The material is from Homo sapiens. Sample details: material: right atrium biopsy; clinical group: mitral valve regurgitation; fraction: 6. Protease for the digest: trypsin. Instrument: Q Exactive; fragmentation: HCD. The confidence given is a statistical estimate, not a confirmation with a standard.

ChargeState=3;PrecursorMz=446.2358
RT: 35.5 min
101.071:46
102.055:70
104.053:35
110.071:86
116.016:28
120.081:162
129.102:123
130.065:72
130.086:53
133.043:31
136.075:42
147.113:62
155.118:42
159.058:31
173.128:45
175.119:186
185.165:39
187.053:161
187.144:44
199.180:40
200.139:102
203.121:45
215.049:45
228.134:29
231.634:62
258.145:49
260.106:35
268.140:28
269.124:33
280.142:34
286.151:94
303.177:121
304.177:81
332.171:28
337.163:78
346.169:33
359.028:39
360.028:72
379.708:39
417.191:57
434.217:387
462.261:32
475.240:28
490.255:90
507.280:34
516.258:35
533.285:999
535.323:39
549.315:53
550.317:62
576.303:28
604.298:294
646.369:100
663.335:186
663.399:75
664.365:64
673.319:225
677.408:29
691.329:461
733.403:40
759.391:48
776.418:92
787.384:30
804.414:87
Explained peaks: {"immonium Q": 101.071, "immonium M": 104.053, "immonium F": 120.081, "y1": 175.119, "int MQ": 260.106, "y2-NH3": 286.151, "y2": 303.177, "b2": 304.177, "b5-H2O++": 337.163, "b5++": 346.169, "y3-NH3": 417.191, "y3": 434.217, "a3": 462.261, "b3": 490.255, "y4-NH3": 516.258, "y4": 533.285, "a4": 576.303, "b4": 604.298, "y5": 646.369, "a5": 663.335, "b5-H2O": 673.319, "b5": 691.329, "y6": 733.403, "a6": 776.418, "b6-NH3": 787.384, "b6": 804.414}
Candidate: RFWNSIVMQR
Certainty: almost certain
Elemental formula: C60H93N19O14S; Calculated mass: 1335.6870 Da; Backbone bonds with an ion: 8 of 9; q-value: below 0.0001